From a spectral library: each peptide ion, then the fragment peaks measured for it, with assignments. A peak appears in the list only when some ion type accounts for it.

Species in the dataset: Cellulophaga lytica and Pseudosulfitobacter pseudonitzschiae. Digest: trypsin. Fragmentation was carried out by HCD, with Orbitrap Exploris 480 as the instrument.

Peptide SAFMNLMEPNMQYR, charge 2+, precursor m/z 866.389
(104.053, 258) = imm(M)
(120.081, 3122) = imm(F)
(136.076, 317) = imm(Y)
(159.077, 504) = b2
(175.119, 417) = y1
(200.140, 332) = int(NL-CO)
(228.134, 427) = int(NL)
(246.091, 567) = int(MN)
(251.123, 362) = int(FM-CO)
(279.116, 398) = int(FM)
(306.145, 2834) = b3
(338.182, 487) = y2
(359.178, 504) = int(MNL)
(393.159, 870) = int(FMN)
(437.188, 445) = b4
(466.240, 452) = y3
(534.202, 1197) = b5-NH3
(551.227, 547) = b5
(636.315, 272) = a6
(646.297, 497) = b6-H2O
(647.287, 895) = b6-NH3
(664.314, 1176) = b6
(791.350, 534) = y6-NH3
(808.377, 9999) = y6
(919.407, 366) = y7-H2O
(937.421, 5014) = y7
(1068.461, 8573) = y8
(1181.546, 2768) = y9
(1295.587, 3098) = y10
(1426.626, 1083) = y11
Confidence: 0.99